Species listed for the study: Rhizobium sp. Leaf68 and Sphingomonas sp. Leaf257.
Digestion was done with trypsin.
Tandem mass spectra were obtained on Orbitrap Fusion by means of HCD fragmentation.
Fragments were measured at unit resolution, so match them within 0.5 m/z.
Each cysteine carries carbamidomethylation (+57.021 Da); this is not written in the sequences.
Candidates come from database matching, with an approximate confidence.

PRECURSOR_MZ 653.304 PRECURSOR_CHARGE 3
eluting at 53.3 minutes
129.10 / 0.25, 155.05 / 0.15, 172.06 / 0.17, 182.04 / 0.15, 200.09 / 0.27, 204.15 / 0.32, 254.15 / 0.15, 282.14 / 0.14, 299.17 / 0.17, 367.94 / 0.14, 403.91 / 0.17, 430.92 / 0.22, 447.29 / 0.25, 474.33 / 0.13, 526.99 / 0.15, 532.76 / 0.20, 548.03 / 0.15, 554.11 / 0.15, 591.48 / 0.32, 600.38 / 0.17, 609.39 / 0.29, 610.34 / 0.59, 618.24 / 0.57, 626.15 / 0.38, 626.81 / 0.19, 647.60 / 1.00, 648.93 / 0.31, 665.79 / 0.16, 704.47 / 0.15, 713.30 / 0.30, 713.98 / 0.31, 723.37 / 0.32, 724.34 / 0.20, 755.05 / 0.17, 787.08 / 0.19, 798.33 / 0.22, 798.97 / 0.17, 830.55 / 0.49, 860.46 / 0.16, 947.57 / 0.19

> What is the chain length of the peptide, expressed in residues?
Length: 18 residues.

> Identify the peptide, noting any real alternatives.
  QAVSM(ox)EDSFSHIYGSVGK 99%

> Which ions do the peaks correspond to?
| m/z | ion |
|---|---|
| 647.60 | precursor-18^3 |
| 610.34 | y6 |
| 618.24 | b11^2 |
| 830.55 | y15^2 |
| 591.48 | y11^2 |
| 204.15 | y2 |
| 723.37 | y7 |
| 648.93 | y12^2 |
| 713.30 | y13^2 |
| 609.39 | b11-18^2 |
| 200.09 | b2 |
| 447.29 | y5 |
| 129.10 | y1-18 |
| 430.92 | y8^2 |
| 724.34 | y7+i |
| 947.57 | y9 |
| 787.08 | y14^2 |
| 299.17 | b3 |
| 172.06 | a2 |
| 860.46 | y8 |
| 665.79 | b12-18^2 |
| 554.11 | y15^3 |
| 704.47 | y13-18^2 |
| 548.03 | y10^2 |
| 182.04 | b2-18 |
| 282.14 | b3-17 |
| 474.33 | y9^2 |